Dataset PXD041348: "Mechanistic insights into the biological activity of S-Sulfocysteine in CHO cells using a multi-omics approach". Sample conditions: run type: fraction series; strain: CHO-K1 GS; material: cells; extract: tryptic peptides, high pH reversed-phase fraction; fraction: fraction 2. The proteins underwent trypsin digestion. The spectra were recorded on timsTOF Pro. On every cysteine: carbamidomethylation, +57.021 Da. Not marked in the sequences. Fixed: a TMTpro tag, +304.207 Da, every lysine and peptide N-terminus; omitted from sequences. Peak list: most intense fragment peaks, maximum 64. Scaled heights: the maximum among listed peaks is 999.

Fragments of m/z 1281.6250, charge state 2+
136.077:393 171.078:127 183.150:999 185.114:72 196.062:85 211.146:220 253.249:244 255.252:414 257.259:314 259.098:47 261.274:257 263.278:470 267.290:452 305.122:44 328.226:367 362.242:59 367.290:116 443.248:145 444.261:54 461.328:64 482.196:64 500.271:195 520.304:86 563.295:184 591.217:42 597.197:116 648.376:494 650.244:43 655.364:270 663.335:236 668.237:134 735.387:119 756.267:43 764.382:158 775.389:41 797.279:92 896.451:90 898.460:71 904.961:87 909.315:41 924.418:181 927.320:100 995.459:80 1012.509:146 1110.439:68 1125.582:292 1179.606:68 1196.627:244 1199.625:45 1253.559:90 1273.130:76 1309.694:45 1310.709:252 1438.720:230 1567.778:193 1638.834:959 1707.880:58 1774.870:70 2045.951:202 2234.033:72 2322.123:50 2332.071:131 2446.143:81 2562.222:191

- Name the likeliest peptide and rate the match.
  GGTGASYNLAIEEACTYGDPIV, 99%

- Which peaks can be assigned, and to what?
  136.08 (imm(Y)), 183.15 (int(PI-CO)), 211.15 (int(PI)), 328.23 (y3), 362.24 (b1), 443.25 (y4), 500.27 (y5), 520.30 (b3), 648.38 (b5), 663.34 (y6), 735.39 (b6), 764.38 (y7), 898.46 (b7), 924.42 (y8), 995.46 (y9), 1012.51 (b8), 1125.58 (b9), 1179.61 (b10-NH3), 1196.63 (b10), 1253.56 (y11), 1273.13 (prec-NH3 2+), 1309.69 (b11), 1567.78 (b13), 1638.83 (b14), 2045.95 (b17-NH3), 2332.07 (b20), 2562.22 (prec)

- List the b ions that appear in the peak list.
  b1, b3, b5, b6, b7, b8, b9, b10, b11, b13, b14 and b20.

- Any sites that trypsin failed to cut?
  The peptide contains none.

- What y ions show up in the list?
  y3, y4, y5, y6, y7, y8, y9 and y11.